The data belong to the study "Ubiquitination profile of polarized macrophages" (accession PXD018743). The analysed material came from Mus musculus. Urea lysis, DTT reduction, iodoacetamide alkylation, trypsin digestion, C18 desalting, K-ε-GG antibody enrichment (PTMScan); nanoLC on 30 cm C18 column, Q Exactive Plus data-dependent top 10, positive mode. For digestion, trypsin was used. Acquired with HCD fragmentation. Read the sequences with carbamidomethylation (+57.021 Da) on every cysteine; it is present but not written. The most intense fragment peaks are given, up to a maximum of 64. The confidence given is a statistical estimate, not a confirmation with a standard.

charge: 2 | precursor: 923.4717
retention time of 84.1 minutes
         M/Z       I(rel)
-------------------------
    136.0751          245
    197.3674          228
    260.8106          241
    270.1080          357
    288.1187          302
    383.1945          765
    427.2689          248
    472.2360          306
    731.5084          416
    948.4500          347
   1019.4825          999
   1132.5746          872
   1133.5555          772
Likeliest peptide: [Acetyl]-SGTLAK[GG]IAEIEAEMAR (prob. 90%)
Calculated monoisotopic mass: 1844.9302 Da; Precursor mass error: -0.7 ppm; Matched intensity: 69%; Backbone bonds with an ion: 5 of 15; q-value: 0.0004; From protein: Developmentally-regulated GTP-binding protein 1 (Drg1, P32233); Protein positions: 2-17; Taxon: Mus musculus; Precursor neutral mass: 1844.929 Da; Order not shown by the fragments: S1-T3, L4-A5, E9-R16
Assignments:
1019.4825,y9
1132.5746,y10
383.1945,b4-H2O
270.1080,b3-H2O
948.4500,y8
472.2360,b5
288.1187,b3
427.2689,int. LAK[GG]